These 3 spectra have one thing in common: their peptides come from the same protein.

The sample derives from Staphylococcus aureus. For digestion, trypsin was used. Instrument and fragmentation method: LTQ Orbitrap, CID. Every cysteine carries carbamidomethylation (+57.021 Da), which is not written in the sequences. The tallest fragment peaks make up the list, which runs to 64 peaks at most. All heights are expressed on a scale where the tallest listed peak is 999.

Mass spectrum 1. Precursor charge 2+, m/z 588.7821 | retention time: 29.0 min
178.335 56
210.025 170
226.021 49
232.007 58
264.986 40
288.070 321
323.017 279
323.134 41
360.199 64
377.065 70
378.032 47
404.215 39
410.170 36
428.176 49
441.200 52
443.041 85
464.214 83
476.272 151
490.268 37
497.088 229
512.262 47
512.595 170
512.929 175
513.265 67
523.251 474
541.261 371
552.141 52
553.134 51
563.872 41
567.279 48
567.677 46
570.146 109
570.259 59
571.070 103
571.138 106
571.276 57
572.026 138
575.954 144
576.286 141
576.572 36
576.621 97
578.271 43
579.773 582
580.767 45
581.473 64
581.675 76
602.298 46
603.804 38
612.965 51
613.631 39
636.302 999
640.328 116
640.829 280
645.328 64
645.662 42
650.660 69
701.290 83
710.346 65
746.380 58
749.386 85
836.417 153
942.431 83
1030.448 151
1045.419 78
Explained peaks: [(476.272, "y4"), (636.302, "y5"), (749.386, "y6"), (836.417, "y7"), (428.176, "b4"), (541.261, "b5"), (701.290, "b6"), (1030.448, "b9"), (323.134, "b3-H2O"), (410.170, "b4-H2O"), (523.251, "b5-H2O"), (513.265, "a5"), (579.773, "prec-H2O 2+")]
Candidate sequences:
1) [-17.0265]-QTQSICSELK (confidence 99%)

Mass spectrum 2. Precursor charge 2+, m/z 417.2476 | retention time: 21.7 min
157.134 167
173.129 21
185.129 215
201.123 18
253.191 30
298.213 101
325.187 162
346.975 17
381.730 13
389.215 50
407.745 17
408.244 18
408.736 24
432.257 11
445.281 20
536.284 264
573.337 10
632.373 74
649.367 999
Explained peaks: [(389.215, "y3"), (536.284, "y4"), (649.367, "y5"), (325.187, "y5 2+"), (381.730, "y6 2+"), (185.129, "b2"), (298.213, "b3"), (445.281, "b4"), (157.134, "a2"), (408.244, "prec-H2O 2+"), (408.736, "prec-NH3 2+")]
Candidate sequences:
1) AILFNQK (confidence 98%)

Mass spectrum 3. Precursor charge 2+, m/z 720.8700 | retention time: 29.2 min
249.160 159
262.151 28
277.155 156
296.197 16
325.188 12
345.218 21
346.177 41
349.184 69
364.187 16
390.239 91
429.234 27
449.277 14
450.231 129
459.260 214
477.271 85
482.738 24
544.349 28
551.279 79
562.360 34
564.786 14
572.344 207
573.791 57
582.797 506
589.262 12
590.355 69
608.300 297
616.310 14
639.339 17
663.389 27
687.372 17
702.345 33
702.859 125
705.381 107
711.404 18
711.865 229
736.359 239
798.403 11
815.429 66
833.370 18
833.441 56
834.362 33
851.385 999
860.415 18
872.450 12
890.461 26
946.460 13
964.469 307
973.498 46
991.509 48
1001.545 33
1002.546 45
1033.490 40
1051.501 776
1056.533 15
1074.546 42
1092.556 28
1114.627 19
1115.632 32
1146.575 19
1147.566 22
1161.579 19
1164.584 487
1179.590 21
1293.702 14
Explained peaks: [(262.151, "y2"), (349.184, "y3"), (450.231, "y4"), (551.279, "y5"), (608.300, "y6"), (736.359, "y7"), (851.385, "y8"), (964.469, "y9"), (482.738, "y9 2+"), (1051.501, "y10"), (1164.584, "y11"), (582.797, "y11 2+"), (639.339, "y12 2+"), (277.155, "b2"), (390.239, "b3"), (477.271, "b4"), (590.355, "b5"), (705.381, "b6"), (833.441, "b7"), (890.461, "b8"), (991.509, "b9"), (1092.556, "b10"), (1179.590, "b11"), (833.370, "y8-H2O"), (834.362, "y8-NH3"), (946.460, "y9-H2O"), (1033.490, "y10-H2O"), (1146.575, "y11-H2O"), (1147.566, "y11-NH3"), (573.791, "y11-H2O 2+"), (459.260, "b4-H2O"), (572.344, "b5-H2O"), (687.372, "b6-H2O"), (815.429, "b7-H2O"), (872.450, "b8-H2O"), (973.498, "b9-H2O"), (1074.546, "b10-H2O"), (1161.579, "b11-H2O"), (249.160, "a2"), (449.277, "a4"), (562.360, "a5"), (711.865, "prec-H2O 2+"), (429.234, "LSID internal")]
Candidate sequences:
1) YILSIDQGTTSSR (confidence 99%)

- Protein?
  Glycerol kinase (glpK, P63741).

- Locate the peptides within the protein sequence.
  YILSIDQGTTSSR (4-16), AILFNQK (17-23), QTQSICSELK (106-115).

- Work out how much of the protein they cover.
  6% of the sequence (30 out of 498 residues).